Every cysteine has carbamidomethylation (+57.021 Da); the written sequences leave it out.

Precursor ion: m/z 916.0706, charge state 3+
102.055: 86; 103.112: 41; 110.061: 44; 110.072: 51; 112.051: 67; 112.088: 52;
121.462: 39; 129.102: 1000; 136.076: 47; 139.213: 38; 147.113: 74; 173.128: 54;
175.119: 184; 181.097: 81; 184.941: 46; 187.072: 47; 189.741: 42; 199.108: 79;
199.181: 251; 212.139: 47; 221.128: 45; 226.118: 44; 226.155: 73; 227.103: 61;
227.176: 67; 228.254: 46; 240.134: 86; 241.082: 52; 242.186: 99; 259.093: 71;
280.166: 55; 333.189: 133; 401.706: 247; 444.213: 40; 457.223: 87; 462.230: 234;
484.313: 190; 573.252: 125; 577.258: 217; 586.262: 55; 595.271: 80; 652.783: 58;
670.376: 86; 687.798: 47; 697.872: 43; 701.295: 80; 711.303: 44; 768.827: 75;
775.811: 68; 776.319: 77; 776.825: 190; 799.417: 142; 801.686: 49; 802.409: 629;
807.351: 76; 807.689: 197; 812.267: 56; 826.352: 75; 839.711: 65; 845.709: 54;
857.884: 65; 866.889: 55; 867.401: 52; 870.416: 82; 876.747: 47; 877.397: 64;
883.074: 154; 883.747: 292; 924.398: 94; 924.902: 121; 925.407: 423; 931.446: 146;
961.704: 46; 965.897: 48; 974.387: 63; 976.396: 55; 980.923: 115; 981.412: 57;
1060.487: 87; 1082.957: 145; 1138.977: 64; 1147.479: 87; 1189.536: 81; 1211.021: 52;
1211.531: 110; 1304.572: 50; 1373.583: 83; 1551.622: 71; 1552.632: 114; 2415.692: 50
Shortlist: no confident match
Measured neutral mass: 2745.190 Da

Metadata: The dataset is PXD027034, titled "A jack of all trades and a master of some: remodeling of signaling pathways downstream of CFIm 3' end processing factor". Sample source (organism): Homo sapiens. The mass spectrometer used for acquisition was Q Exactive HF.